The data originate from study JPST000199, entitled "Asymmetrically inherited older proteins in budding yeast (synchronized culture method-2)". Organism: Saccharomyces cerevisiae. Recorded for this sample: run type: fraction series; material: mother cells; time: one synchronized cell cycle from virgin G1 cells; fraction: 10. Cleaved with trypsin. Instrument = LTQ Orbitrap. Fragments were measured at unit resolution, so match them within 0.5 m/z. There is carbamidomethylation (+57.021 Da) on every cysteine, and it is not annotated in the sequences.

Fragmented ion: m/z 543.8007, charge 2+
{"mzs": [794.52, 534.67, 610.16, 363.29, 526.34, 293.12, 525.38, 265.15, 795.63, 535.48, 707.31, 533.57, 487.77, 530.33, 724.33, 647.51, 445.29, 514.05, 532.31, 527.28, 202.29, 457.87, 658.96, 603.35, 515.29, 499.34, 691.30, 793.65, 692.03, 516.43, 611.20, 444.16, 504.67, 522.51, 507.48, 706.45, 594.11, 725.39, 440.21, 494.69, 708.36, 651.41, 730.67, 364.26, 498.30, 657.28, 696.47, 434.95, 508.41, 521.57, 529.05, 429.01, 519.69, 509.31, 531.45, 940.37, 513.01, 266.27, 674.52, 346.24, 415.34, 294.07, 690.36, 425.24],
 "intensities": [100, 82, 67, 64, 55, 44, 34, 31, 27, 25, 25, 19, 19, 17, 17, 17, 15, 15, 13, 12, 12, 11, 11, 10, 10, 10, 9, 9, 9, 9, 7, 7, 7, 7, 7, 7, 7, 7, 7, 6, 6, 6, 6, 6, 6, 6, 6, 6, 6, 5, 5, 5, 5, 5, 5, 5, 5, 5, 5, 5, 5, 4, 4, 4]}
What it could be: {"YEFNGIPLK(+6)": 0.99}
Monoisotopic mass: 1085.5853 Da
Precursor mass error: +1.4 ppm
Matched intensity: 45%
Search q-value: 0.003
Observed mass: 1085.587 Da
Order not shown by the fragments: Y1-E2, N4-I6, L8-K9
Peak assignments:
265.15: a2
266.27: y2
293.12: b2
346.24: y3-NH3
363.29: y3
364.26: y3+i
440.21: b3
534.67: precursor-H2O²⁺
647.51: y6
707.31: b6-NH3
708.36: b6-NH3+i
724.33: b6
725.39: b6+i
794.52: y7
795.63: y7+i